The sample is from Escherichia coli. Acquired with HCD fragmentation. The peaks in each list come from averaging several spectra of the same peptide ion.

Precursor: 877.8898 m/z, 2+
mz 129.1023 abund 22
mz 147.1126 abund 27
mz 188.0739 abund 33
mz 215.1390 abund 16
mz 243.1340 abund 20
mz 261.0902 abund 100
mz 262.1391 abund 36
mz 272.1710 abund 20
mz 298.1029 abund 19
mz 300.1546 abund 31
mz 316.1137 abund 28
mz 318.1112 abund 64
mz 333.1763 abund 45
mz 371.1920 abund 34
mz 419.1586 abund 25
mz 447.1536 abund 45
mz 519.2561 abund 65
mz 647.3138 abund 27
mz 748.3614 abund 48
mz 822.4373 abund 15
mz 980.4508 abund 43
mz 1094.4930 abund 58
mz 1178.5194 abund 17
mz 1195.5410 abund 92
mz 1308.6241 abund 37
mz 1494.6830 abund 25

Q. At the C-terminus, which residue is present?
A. Lysine [K].

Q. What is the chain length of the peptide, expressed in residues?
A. 15 amino acid residues.

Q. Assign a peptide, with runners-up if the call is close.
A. MEGELTNTMTQWADK
Estimated confidence: near certain, 99%

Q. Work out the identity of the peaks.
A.
| m/z | ion |
|---|---|
| 147.1126 | y(1) |
| 262.1391 | y(2) |
| 333.1763 | y(3) |
| 519.2561 | y(4) |
| 647.3138 | y(5) |
| 748.3614 | y(6) |
| 980.4508 | y(8) |
| 1094.4930 | y(9) |
| 1195.5410 | y(10) |
| 1308.6241 | y(11) |
| 1494.6830 | y(13) |
| 261.0902 | b(2) |
| 318.1112 | b(3) |
| 447.1536 | b(4) |
| 129.1023 | y(1)-18 |
| 1178.5194 | y(10)-17 |
| 419.1586 | a(4) |
| 215.1390 | int LT |
| 243.1340 | int EL |
| 298.1029 | int EGE-18 |
| 300.1546 | int GEL |
| 316.1137 | int EGE |

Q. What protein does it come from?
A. Hydroxypyruvate isomerase (hyi, P30147), residues 185 to 199.

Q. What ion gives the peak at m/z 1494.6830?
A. The identity of the m/z 1494.6830 peak is y(13): the last 13 residues (GELTNTMTQWADK), charge 1+.

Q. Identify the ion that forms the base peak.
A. m/z 261.0902 is labelled b(2), which refers to the first 2 residues (ME), charge 1+.